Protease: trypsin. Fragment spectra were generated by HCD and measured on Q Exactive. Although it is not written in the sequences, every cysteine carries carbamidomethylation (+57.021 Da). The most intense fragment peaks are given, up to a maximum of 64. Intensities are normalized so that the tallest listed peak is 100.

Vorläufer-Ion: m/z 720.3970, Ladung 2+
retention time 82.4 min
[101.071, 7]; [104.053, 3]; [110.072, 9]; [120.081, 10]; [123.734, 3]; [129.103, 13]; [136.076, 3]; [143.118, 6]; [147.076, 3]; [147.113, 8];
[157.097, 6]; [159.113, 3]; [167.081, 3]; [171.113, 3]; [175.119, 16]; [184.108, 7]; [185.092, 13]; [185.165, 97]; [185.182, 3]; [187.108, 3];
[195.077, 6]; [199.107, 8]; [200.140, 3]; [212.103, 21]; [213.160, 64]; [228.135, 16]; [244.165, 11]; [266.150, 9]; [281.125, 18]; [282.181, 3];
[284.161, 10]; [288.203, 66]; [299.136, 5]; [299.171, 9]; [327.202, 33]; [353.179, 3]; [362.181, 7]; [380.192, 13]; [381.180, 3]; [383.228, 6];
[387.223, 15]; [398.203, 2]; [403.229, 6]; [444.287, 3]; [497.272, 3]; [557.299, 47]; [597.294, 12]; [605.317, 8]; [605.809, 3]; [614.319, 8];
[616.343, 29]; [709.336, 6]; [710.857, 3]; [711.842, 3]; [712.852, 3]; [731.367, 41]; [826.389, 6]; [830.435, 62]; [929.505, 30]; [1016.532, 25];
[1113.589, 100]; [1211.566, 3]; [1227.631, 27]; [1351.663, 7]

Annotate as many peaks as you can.
m/z 157.097: PS-CO internal
m/z 159.113: SV-CO internal
m/z 167.081: PS-H2O internal
m/z 175.119: y1
m/z 184.108: NP-CO internal
m/z 185.092: PS internal
m/z 185.165: a2
m/z 187.108: SV internal
m/z 200.140: IN-CO internal
m/z 212.103: NP internal
m/z 213.160: b2
m/z 228.135: IN internal
m/z 266.150: PSV-H2O internal
m/z 281.125: NPS-H2O internal
m/z 284.161: PSV internal
m/z 288.203: y2
m/z 299.136: NPS internal
m/z 327.202: b3
m/z 383.228: PSVV internal
m/z 398.203: NPSV internal
m/z 403.229: y3
m/z 557.299: y10²⁺
m/z 605.317: y11-H2O²⁺
m/z 605.809: y11-NH3²⁺
m/z 614.319: y11²⁺
m/z 616.343: y5
m/z 731.367: y6
m/z 830.435: y7
m/z 929.505: y8
m/z 1016.532: y9
m/z 1113.589: y10
m/z 1227.631: y11

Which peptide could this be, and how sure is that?
VINPSVVDNVDLR
Assignment confidence: 99%

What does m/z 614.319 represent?
m/z 614.319 is y11²⁺: the last 11 residues (NPSVVDNVDLR), charge 2+.

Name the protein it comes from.
T-complex protein 1 subunit delta (NEMVEDRAFT_v1g176357, A7T288), residues 140 to 152.

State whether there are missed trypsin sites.
Count: 0.